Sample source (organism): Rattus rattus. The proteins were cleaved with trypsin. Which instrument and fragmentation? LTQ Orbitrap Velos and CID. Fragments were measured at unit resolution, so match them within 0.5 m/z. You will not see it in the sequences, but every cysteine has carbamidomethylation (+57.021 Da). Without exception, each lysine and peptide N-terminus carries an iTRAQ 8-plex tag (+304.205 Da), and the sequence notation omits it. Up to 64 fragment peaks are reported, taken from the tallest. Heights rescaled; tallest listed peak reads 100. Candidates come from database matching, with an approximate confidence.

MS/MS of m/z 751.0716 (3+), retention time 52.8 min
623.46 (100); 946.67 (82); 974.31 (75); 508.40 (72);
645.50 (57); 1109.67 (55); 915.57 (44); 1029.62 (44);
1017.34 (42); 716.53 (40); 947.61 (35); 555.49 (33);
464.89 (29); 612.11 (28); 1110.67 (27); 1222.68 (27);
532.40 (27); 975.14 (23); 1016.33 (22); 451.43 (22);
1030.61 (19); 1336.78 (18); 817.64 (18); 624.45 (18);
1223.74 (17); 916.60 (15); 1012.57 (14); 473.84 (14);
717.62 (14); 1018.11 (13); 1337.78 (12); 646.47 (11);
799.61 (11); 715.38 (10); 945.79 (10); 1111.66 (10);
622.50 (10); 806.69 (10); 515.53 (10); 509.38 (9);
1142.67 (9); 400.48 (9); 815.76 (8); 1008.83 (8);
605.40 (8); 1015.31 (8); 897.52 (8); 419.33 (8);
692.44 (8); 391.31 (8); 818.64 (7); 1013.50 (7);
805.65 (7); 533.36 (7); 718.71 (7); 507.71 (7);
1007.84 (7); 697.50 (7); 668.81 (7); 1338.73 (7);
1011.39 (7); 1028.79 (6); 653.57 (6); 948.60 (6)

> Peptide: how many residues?
Length: 14 residues.

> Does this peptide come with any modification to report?
No.

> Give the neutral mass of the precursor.
Take the m/z, subtract 1.00728, multiply what remains by 3, and you get 2250.193 Da.

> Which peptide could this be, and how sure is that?
NLIATEYLNYEDGK (0.99)

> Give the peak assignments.
391.31 is a1+ | 419.33 is b1+ | 451.43 is y1+ | 473.84 is b6++ | 508.40 is y2+ | 509.38 is y2+ isotope | 532.40 is b2+ | 533.36 is b2+ isotope | 555.49 is b7++ | 605.40 is y3-H2O+ | 612.11 is b8++ | 623.46 is y3+ | 624.45 is y3+ isotope | 645.50 is b3+ | 646.47 is b3+ isotope | 653.57 is y8++ | 668.81 is b9++ | 716.53 is b4+ | 717.62 is b4+ isotope | 799.61 is b5-H2O+ | 817.64 is b5+ | 818.64 is b5+ isotope | 897.52 is y5-H2O+ | 915.57 is y5+ | 916.60 is y5+ isotope | 946.67 is b6+ | 947.61 is b6+ isotope | 1012.57 is y6-NH3+ | 1013.50 is y6-NH3+ isotope | 1029.62 is y6+ | 1030.61 is y6+ isotope | 1109.67 is b7+ | 1110.67 is b7+ isotope | 1142.67 is y7+ | 1222.68 is b8+ | 1223.74 is b8+ isotope | 1336.78 is b9+ | 1337.78 is b9+ isotope

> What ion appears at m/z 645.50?
m/z 645.50 corresponds to b3+, i.e. the first 3 residues (NLI), charge 1+.

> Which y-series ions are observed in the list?
y1, y2, y3, y5, y6, y7 and y8.

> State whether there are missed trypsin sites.
The peptide contains none.

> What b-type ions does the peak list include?
b1, b2, b3, b4, b5, b6, b7, b8 and b9.